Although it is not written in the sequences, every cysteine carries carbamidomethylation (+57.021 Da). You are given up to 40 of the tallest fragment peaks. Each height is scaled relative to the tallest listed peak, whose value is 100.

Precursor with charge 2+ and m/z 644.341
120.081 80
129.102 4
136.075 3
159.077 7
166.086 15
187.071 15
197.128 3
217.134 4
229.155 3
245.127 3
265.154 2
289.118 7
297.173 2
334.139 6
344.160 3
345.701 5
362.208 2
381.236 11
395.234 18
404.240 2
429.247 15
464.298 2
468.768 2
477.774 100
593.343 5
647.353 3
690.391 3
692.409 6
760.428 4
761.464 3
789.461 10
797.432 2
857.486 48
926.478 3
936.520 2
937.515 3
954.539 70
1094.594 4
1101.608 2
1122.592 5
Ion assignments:
166.086: y1+
265.154: y2+
362.208: y3+
647.353: y5+
760.428: y6+
857.486: y7+
429.247: y7++
954.539: y8+
477.774: y8++
1101.608: y9+
187.071: b2+
334.139: b3+
797.432: b7+
926.478: b8+
1122.592: b10+
937.515: y8-NH3+
468.768: y8-H2O++
159.077: a2+
1094.594: a10+
197.128: internal-PV
217.134: internal-FP-CO
245.127: internal-FP
464.298: internal-PPLR
593.343: internal-PPLRE
690.391: internal-PPLREP
692.409: internal-PLREPV
120.081: imm(F)
Leading candidate: DAFPPLREPVF, probability 99%
Modified residues: none
Molecular formula: C62H90N14O16
Calculated mass: 1286.6659 Da
Intensity explained: 85%
Cleavages seen: 9 of 10
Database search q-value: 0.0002
Protein match: Small ribosomal subunit protein mS23 (MRPS23, Q9Y3D9)
Taxon: Homo sapiens

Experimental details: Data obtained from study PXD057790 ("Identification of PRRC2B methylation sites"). The sample originates from Homo sapiens. The study asks whether arginines in the RG-rich regions of the human RNA-binding protein PRRC2B are methylated. HA-tagged PRRC2B was immunoprecipitated from transfected HEK 293T cells, digested with chymotrypsin and analysed by LC-MS/MS to map methylated arginines. Sample details: strain: HEK 293T; extract: chymotrypsin digest. Proteins were digested with chymotrypsin. The instrument in this experiment was Q Exactive; ions were fragmented by HCD.